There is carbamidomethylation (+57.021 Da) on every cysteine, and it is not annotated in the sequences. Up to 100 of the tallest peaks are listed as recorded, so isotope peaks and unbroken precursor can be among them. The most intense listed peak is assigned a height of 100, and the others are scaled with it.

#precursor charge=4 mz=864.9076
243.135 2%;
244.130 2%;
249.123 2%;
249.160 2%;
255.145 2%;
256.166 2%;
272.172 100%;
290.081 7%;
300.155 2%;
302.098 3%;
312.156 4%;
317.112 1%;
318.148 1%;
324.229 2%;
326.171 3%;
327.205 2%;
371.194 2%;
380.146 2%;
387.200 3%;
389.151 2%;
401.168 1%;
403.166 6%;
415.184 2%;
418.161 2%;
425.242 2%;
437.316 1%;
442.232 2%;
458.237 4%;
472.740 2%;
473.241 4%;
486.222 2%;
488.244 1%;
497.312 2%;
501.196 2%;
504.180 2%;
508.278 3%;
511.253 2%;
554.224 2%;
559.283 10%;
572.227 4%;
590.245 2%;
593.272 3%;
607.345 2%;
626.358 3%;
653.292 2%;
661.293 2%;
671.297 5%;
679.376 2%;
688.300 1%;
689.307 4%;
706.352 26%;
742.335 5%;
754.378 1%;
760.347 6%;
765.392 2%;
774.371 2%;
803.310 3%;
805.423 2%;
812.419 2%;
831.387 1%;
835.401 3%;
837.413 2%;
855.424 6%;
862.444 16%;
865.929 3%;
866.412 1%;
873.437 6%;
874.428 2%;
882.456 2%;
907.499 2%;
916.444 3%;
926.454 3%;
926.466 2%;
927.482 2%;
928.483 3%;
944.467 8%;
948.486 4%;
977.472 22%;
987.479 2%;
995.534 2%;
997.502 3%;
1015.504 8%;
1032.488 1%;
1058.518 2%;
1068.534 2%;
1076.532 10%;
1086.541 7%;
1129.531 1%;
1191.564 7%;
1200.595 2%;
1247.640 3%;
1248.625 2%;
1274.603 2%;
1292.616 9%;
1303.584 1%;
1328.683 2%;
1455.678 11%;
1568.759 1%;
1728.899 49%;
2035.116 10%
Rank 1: GGSDTTAVALAAALDADVCEIYTDVDGVFTADPR 99%
Precursor error: -0.7 ppm; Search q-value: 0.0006; Protein match: Aspartokinase (ask1, A0ABY3Z3I3); Neutral mass: 3455.601 Da; Residues whose order the peaks leave open: G1-D4, T6-A7, L14-E20, P33-R34
Marked peaks:
ion	m/z
y2	272.17
y6	706.35
y9	977.47
y8	862.44
y13	1455.68
y5	559.28
y10	1076.53
y12	1292.62
b11	944.47
b12	1015.50
int. CE	290.08
b13	1086.54
y11	1191.56
b10-18	855.42
b10	873.44
int. CEI	403.17
b9	760.35
b9-18	742.34
b8-18	671.30
b8	689.31
b7-18	572.23
y4	458.24
b12-18	997.50
int. DAD	302.10
y3	387.20
b11-18	926.45
int. ALD	300.16
int. YTD	380.15
b7	590.25
y7	805.42
b13-18	1068.53
y2-17	255.15
int. LDAD	415.18
y10-18	1058.52
b5	418.16
b6-18	501.20
int. AALD	371.19
int. EI	243.14
int. ALAA	327.21
y12-18	1274.60
int. VCE	389.15
int. ALA	256.17
int. DVCE	504.18
int. FT	249.12
y14	1568.76
b4	317.11
int. DADV	401.17

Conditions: Sample source (organism): Streptomyces rimosus subsp. rimosus. The proteins underwent trypsin digestion. Source instrument: Q Exactive HF. Multiply charged fragments may be listed at their singly charged m/z, since the data were charge-deconvoluted.